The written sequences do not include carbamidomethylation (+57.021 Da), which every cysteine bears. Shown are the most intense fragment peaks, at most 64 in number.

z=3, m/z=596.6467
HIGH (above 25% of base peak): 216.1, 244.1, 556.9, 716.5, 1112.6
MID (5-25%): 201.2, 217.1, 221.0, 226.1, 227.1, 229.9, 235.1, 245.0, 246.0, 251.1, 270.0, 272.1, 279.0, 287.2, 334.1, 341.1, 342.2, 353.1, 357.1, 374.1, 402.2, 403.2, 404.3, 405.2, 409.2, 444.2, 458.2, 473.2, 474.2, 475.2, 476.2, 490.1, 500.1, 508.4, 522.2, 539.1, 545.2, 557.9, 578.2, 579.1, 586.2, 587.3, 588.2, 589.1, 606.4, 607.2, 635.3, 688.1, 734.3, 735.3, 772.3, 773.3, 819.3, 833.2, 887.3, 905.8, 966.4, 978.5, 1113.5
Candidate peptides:
* GWIGYVPQDHLLFSR (0.99)
PTMs: none
Chemical formula: C85H122N22O21
Calculated mass: 1786.9155 Da
Error: +1.6 ppm
Intensity explained: 50%
Cleavages seen: 11 of 14
Taxon: Bacillus subtilis
Labelled peaks: y9^2 at 556.9, b2 at 244.1, y9 at 1112.6, a2 at 216.1, y12^2 at 716.5, y9 iso1 at 1113.5, b7 or y13^2 at 773.3, y10^2 at 606.4, y11^2 at 688.1, y4 at 522.2, b2-18 at 226.1, y7 at 887.3, y6 at 772.3, y3 at 409.2, y5 at 635.3, y7^2 at 444.2, b3 at 357.1, y8^2 at 508.4

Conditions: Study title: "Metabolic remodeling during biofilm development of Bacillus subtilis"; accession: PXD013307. Derived from Bacillus subtilis subsp. subtilis NCIB 3610 = ATCC 6051 = DSM 10. Sample details: strain: NCIB 3610; material: pellicle biofilm cells; time: 28 h. The digestion used trypsin. MS/MS fragmentation: HCD. Fragment tolerance: 0.5 m/z.